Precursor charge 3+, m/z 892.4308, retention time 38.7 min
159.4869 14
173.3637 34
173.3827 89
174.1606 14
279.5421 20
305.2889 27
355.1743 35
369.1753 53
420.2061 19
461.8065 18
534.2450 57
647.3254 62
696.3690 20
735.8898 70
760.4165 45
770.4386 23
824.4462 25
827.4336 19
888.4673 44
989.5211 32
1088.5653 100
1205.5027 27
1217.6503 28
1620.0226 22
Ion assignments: y3 +NMR (420.2061) | y4 +N (534.2450) | y5 +L (647.3254) | y6 +L (760.4165) | y7 +Q (888.4673) | y8 +T (989.5211) | y10 +DL (1217.6503) | y13^2 +PGV (735.8898) | b12 (1205.5027) | internal PGVD (369.1753)
Peptide: STGDVNVEM[Oxidation]NAAPGVDLTQLLNNMR (high)
Monoisotopic mass: 2674.2691 Da
Matched intensity: 49%
Species: Homo sapiens
Peptide ends: one end was not made by the enzyme

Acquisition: Species sampled: Acyrthosiphon pisum. Sample conditions: material: radula. Digestion enzyme: trypsin. MS/MS on LTQ Orbitrap Velos, fragmentation by HCD.